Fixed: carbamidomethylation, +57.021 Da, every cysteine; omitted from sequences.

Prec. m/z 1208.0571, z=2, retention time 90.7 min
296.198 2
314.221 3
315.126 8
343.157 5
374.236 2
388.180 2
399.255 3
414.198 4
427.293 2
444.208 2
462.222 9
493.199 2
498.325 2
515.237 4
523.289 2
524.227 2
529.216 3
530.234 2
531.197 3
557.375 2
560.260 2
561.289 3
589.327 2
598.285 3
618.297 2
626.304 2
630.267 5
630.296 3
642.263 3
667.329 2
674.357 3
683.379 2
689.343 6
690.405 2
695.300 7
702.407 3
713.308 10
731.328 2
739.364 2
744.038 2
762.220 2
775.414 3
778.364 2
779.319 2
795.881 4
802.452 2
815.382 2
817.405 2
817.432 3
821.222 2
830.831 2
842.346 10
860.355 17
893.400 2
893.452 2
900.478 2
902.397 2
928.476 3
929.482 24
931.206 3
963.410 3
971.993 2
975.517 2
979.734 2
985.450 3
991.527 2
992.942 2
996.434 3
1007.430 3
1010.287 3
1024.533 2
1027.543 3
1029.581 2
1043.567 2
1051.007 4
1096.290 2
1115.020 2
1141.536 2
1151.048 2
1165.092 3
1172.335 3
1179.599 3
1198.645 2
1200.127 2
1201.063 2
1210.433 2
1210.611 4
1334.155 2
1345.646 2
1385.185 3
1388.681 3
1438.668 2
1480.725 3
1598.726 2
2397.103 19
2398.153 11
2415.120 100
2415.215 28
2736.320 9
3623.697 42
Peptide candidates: {"DAQVDTTEFSDYILQQVEEGK": 0.99}
PTMs: none | Molecular formula: C104H159N25O41 | Calculated monoisotopic mass: 2414.1125 Da | Mass error: -5.3 ppm | Matched intensity: 39% | Bond coverage: 13 of 20 | Precursor neutral mass: 2414.100 Da | Stretches of unproven order: D1-A2, S10-Y12, E18-K21
Annotation: 2415.12 is prec; 860.36 is b8; 713.31 is b7-H2O; 842.35 is b8-H2O; 462.22 is y4; 315.13 is b3; 689.34 is y6; 630.27 is b6; 1051.01 is y18++; 414.20 is b4; 561.29 is y5; 529.22 is b5; 1007.43 is b9; 1043.57 is y9; 444.21 is y4-H2O; 992.94 is y17-NH3++; 1141.54 is y20-H2O++; 1115.02 is y19++; 817.41 is y7; 731.33 is b7; 1598.73 is b14

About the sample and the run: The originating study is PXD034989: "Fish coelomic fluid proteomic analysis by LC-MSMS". Digested with trypsin. Mass spectrometer: timsTOF Pro.